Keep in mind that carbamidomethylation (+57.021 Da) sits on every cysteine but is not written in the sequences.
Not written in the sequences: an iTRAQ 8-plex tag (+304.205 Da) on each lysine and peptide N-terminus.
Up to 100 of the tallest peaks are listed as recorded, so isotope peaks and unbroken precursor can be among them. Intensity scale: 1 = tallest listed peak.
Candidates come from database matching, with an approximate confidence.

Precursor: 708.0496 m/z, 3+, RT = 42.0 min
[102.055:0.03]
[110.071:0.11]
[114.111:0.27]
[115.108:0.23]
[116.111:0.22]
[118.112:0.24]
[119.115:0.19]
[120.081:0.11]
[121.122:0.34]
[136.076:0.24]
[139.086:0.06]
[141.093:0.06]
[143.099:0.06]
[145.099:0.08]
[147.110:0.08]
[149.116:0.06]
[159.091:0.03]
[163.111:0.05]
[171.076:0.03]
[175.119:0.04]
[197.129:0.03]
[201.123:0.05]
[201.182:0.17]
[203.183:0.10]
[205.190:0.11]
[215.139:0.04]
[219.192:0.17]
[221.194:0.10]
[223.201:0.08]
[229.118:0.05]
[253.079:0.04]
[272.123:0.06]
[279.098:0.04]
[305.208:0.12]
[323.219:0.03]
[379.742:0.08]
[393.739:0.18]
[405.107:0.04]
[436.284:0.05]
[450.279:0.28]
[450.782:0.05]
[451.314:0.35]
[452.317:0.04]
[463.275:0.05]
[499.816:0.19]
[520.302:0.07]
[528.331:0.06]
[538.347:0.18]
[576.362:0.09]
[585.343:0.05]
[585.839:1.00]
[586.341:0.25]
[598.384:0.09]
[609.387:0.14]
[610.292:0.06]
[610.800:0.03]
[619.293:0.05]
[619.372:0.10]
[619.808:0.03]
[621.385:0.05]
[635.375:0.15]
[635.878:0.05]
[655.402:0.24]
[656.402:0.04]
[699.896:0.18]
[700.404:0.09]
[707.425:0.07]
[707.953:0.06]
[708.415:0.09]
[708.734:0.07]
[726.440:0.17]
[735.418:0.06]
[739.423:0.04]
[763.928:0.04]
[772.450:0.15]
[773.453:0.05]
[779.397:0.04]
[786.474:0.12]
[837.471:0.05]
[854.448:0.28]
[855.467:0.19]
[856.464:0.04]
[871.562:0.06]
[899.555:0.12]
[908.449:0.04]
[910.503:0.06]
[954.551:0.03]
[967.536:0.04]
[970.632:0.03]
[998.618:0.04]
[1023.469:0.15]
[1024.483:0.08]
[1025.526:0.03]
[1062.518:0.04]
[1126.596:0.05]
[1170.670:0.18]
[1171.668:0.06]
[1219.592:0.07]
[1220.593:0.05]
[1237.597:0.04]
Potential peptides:
- SQVCEDITLYASK (99%)
PTMs: only the fixed ones
Calculated monoisotopic mass: 2121.1237 Da
Precursor mass error: +1.5 ppm
Explained intensity: 30%
Cleavages seen: 10 of 12
Species: Penaeus vannamei
Measured neutral mass: 2121.127 Da
Fragment matches: imm(E) = 102.06, reporter = 114.11, reporter = 115.11, reporter = 116.11, reporter = 118.11, reporter = 119.12, reporter = 121.12, imm(Y) = 136.08, y1 = 451.31, y1 M+1 = 452.32, b2 = 520.30, y2 = 538.35, y3 = 609.39, b3 = 619.37, y4 = 772.45, y4 M+1 = 773.45, b4 = 779.40, b5 = 908.45, b6 = 1023.47, b8-H2O = 1219.59, b8-H2O M+1 = 1220.59, b8 = 1237.60
Probable second peptide in the scan: REPVIVGDVEAGFK (3+, m/z 708.74): y2 = 598.38, y3 = 655.40, y4 = 726.44, b4 = 786.47, b5 = 899.56, y6 = 954.55, y8 = 1126.60, b8 = 1170.67

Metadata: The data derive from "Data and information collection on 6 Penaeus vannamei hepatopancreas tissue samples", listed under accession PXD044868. Sample species: Penaeus vannamei. Sample details: material: hepatopancreas; treatment: white spot syndrome virus infection; time: 12 h post infection. The peptides result from digestion with trypsin. The measurements were made on Q Exactive HF.